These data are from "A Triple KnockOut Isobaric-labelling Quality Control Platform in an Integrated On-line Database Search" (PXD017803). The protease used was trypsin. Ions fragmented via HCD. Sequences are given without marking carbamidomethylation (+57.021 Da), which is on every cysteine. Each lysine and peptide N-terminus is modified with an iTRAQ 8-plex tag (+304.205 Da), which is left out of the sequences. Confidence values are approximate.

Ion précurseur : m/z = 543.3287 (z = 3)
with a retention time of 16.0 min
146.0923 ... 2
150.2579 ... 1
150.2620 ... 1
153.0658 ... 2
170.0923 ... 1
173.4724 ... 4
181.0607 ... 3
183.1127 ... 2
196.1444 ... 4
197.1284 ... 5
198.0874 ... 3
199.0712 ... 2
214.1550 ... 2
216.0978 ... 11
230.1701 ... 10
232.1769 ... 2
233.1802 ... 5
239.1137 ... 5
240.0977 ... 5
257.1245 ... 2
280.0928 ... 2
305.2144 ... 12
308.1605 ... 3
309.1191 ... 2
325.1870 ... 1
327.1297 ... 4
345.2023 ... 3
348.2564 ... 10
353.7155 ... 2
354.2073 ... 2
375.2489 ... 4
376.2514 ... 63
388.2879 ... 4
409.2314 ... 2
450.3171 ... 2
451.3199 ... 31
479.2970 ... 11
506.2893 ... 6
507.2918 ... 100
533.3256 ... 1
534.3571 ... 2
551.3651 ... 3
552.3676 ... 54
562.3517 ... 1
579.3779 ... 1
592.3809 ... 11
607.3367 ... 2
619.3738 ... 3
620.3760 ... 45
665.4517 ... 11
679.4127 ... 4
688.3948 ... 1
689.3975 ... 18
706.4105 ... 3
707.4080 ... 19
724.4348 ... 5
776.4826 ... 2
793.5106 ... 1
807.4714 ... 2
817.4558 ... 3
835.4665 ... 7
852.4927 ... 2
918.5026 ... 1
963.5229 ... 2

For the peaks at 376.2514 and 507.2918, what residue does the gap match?
Observed difference: 131.0404. Matching residue: methionine (M). Residue mass: 131.0405.

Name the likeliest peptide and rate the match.
1. AMLSQQITK, probability 99%

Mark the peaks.
451.3199  y1
552.3676  y2
665.4517  y3
793.5106  y4
376.2514  b1
507.2918  b2
620.3760  b3
707.4080  b4
835.4665  b5
963.5229  b6
534.3571  y2-H2O
776.4826  y4-NH3
689.3975  b4-H2O
817.4558  b5-H2O
348.2564  a1
479.2970  a2
592.3809  a3
679.4127  a4
807.4714  a5
198.0874  internal SQ-H2O
216.0978  internal SQ
257.1245  internal QQ
305.2144  cleaved tag